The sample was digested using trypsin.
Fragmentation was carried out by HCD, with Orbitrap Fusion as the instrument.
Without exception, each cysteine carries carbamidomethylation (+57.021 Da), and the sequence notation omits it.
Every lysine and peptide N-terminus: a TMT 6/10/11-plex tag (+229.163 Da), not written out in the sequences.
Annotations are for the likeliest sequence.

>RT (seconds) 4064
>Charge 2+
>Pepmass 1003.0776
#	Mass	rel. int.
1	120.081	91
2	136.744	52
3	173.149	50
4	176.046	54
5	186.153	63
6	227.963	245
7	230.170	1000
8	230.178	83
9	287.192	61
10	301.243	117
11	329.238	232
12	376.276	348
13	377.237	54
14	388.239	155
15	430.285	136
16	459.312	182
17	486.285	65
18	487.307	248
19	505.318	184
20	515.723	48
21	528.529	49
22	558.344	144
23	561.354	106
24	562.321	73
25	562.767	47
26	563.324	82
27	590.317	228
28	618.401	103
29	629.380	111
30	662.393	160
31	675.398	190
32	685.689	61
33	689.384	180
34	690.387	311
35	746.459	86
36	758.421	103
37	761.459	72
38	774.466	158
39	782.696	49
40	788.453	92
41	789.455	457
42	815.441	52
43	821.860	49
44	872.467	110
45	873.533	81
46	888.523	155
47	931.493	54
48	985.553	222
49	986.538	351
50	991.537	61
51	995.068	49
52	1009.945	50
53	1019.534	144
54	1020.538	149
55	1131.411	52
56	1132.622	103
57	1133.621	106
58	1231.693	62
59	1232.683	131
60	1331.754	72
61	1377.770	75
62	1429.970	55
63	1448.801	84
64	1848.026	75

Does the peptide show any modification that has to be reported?
No reportable modification.

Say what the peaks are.
376.28 y1, 561.35 y3, 675.40 y4, 774.47 y5, 873.53 y6, 287.19 b1, 388.24 b2, 487.31 b3, 558.34 b4, 629.38 b5, 758.42 b6, 815.44 b7, 872.47 b8, 1019.53 b9, 1132.62 b10, 1231.69 b11, 459.31 a3, 991.54 a9, 120.08 imm F, 230.17 cleaved tag, 1020.54 b9 isotope, 1133.62 b10 isotope

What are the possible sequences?
GTVAAEGGFLVVNGQK (prob. 99%)